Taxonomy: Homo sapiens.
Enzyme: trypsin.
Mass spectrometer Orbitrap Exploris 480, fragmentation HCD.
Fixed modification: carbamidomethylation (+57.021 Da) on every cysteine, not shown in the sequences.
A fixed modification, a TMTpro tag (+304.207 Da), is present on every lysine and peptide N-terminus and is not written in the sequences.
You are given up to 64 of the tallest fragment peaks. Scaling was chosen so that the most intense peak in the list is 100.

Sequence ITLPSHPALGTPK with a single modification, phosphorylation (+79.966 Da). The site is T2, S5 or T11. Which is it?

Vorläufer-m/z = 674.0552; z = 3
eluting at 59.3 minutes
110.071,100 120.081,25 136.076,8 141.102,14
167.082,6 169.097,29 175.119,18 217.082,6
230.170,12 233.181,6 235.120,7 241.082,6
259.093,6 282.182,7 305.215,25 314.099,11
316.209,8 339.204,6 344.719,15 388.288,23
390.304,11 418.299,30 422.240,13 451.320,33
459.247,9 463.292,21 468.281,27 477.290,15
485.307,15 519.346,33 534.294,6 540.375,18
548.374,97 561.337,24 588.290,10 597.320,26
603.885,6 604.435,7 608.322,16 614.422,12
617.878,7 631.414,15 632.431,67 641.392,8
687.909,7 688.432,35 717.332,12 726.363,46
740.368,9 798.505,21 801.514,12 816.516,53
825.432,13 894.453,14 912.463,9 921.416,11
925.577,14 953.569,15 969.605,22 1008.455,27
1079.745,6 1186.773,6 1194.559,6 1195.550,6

The site of modification is T11; the peptide is ITLPSHPALGT[Phospho]PK. The ion evidence from b_8++ at 561.337, b_5 at 816.516 and b_6 at 953.569 matches a modified T11 and not a modification on S5. On the basis of b_2 at 519.346, b_3 at 632.431 and b_5 at 816.516, the site that fits is T11, not T2.

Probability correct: 0.99
Fragment matches:
m/z 110.071: imm. H
m/z 548.374: y_2
m/z 632.431: b_3
m/z 816.516: b_5
m/z 688.432: y_4-H3PO4
m/z 451.320: y_1
m/z 519.346: b_2
m/z 418.299: b_1
m/z 169.097: internal PA
m/z 468.281: b_6-H2O++
m/z 305.215: intact tag
m/z 561.337: b_8++
m/z 969.605: y_7-H3PO4
m/z 798.505: b_5-H2O
m/z 953.569: b_6
m/z 631.414: y_3-H3PO4
m/z 477.290: b_6++
m/z 344.719: y_4-H3PO4++
m/z 485.307: y_7-H3PO4++
m/z 141.102: internal PA-CO
m/z 925.577: a_6
m/z 614.422: b_3-H2O
m/z 801.514: y_5-H3PO4
m/z 390.304: a_1
m/z 316.209: y_3-H3PO4++
m/z 641.392: prec-H3PO4+++
m/z 617.878: b_9++
m/z 687.909: b_11-H3PO4++
m/z 235.120: internal HP
m/z 282.182: internal PAL
m/z 604.435: a_3
m/z 339.204: internal PALG
m/z 534.294: y_7++